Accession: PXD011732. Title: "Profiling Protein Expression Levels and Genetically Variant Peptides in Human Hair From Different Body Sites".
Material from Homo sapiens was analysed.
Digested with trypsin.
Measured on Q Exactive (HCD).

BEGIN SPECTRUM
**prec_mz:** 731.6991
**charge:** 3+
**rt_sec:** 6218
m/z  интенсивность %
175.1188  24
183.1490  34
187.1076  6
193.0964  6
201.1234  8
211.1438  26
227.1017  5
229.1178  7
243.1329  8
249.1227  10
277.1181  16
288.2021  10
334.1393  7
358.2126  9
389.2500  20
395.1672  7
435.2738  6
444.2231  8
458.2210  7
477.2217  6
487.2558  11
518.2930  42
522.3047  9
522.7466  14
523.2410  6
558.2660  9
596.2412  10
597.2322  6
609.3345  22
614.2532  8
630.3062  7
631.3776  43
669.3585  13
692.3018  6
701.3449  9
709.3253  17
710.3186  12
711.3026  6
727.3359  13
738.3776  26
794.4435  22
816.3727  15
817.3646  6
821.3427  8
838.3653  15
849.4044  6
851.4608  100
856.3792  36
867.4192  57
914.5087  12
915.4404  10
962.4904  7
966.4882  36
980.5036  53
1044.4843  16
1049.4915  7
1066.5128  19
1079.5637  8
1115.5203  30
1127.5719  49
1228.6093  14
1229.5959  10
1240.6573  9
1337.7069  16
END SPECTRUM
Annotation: b7 (816.3727), b8 +V (915.4404), b8 2+ (458.2210), b9 +E (1044.4843), b9 2+ (522.7466), b10 +A (1115.5203), b10 2+ (558.2660), b11 +L (1228.6093), y7-NH3 (849.4044)
Top candidate: K(+58.01)SDLEANVEALVEESNFLK - very low, 30%; else something unlisted - moderate, 70%